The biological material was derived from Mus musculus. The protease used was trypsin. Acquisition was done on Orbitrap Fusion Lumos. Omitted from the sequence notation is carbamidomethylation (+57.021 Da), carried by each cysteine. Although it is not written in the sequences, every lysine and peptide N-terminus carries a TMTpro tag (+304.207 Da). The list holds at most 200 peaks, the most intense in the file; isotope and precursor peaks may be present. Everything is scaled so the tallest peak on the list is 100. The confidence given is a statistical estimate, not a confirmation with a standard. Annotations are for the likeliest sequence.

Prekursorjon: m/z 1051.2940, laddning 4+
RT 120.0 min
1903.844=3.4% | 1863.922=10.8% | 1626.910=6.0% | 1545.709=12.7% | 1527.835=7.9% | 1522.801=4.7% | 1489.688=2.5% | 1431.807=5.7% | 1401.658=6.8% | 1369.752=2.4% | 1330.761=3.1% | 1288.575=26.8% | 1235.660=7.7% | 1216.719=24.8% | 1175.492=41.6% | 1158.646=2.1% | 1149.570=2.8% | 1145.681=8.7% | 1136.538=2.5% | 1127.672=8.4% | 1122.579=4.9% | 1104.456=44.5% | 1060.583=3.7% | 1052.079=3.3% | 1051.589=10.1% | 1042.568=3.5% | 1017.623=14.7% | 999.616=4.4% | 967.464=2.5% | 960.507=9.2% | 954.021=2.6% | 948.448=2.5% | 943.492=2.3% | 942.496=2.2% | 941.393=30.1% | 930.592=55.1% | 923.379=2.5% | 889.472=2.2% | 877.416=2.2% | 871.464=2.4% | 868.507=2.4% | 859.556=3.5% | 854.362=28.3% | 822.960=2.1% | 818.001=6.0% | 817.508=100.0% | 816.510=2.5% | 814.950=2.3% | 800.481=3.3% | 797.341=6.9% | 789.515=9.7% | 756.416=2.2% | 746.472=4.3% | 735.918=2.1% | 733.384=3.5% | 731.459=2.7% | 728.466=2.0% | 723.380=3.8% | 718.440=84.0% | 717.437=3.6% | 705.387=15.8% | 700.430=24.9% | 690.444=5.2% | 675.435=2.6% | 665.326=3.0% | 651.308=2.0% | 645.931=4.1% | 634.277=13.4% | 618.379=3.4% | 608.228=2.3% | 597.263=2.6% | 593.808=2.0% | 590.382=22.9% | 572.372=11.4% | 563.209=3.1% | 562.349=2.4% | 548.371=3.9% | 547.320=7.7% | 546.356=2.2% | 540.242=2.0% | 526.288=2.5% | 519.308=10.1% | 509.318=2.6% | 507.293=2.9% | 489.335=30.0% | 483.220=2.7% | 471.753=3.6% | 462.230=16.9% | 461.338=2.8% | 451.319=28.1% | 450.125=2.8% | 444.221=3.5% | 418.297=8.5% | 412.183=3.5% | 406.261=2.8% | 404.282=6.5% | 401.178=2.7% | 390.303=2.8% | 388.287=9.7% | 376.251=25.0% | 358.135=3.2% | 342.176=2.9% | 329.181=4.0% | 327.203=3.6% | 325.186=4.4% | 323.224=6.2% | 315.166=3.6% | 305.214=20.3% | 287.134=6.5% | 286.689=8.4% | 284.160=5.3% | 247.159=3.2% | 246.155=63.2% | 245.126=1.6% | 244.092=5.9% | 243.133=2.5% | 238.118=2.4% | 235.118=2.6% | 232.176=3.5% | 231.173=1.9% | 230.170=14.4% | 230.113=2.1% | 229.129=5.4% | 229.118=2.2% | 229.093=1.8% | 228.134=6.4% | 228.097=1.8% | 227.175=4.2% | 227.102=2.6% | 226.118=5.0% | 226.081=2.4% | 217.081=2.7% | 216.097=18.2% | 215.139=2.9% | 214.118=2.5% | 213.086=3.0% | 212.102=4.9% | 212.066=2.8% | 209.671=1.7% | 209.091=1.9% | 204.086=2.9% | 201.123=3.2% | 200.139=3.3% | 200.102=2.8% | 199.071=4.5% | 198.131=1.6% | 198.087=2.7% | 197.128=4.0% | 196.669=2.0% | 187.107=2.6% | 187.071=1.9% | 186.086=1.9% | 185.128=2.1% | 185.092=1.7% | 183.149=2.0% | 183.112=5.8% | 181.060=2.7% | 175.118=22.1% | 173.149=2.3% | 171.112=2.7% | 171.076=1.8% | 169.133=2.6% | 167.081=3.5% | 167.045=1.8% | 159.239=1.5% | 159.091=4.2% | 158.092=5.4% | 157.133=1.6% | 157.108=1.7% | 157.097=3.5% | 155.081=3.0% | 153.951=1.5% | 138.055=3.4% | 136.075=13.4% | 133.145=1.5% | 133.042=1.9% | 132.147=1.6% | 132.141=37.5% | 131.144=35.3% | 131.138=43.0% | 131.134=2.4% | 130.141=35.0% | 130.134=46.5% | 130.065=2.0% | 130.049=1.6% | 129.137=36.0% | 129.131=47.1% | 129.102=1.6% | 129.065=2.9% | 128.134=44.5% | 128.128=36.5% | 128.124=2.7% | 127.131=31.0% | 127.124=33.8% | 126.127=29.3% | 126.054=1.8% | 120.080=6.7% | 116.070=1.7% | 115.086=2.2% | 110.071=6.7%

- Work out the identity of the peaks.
  y(1) +R (175.118); y(2) +A (246.155); y(4) +TD (462.230); y(6) +GD (634.277); y(7) +Y (797.341); y(8) +G (854.362); y(9) +S (941.393); y(10) +Y (1104.456); y(11) +A (1175.492); y(12) +L (1288.575); y(13) +L (1401.658); y(15) +GS (1545.709); b(1) +A (376.251); b(2) +L (489.335); b(3) +T (590.382); b(4) +Q (718.440); b(5) +V (817.508); b(6) +L (930.592); b(7) +S (1017.623); b(8) +Q (1145.681); b(9) +A (1216.719); b(10) +N (1330.761); b(11) +T (1431.807); y(1)-H2O (157.108); y(1)-NH3 (158.092); y(2)-NH3 (229.129); y(4)-H2O (444.221); y(9)-H2O (923.379); b(3)-H2O (572.372); b(4)-H2O (700.430); b(5)-NH3 (800.481); b(7)-H2O (999.616); b(8)-H2O (1127.672); b(13)-H2O (1527.835); b(14)-H2O (1626.910); a(2) (461.338); a(4) (690.444); a(5) (789.515); int GV-CO (129.102); int GV (157.097); int LA-CO (157.133); int LS-H2O (183.112); int LA (185.128); int AN (186.086); int EG (187.071); int LT-H2O (197.128); int SQ-H2O (198.087); int DT-H2O (199.071); int QA (200.102); int QV-CO (200.139); int LS (201.123); int TQ-H2O (212.102); int GGV (214.118); int LT (215.139); int SQ (216.097); int DT (217.081); int NE-H2O (226.081); int LL (227.175); int QV (228.134); int NN (229.093); int TQ (230.113); int NE (244.092); int SQA (287.134); int VQS (315.166); int TQV (329.181); int LNN (342.176); int NNE (358.135); int SQAN (401.178); imm Y (136.075); intact tag (305.214); tag reporter (126.127); tag reporter (127.124); tag reporter (127.131); tag reporter (128.124); tag reporter (128.128); tag reporter (128.134); tag reporter (129.131); tag reporter (129.137); tag reporter (130.134); tag reporter (130.141); tag reporter (131.134); tag reporter (131.138); tag reporter (131.144); tag reporter (132.141); tag reporter (132.147); tag reporter (133.145); y(2) M+1 (247.159)

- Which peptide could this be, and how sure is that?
  * ALTQVLSQANTGGVQSTLLLNNEGSLLAYSGYGDTDAR [99%]
Probably co-isolated: LGSLALKPEDSTVLLFEADTSALR/3 at m/z 1052.27, with y(5) (547.320); b(3) (562.349); b(4) (675.435); y(7) (733.384); b(5) (746.472); b(6) (859.556); y(10) (1122.579); y(11) (1235.660); y(14) (1522.801); y(17) (1863.922)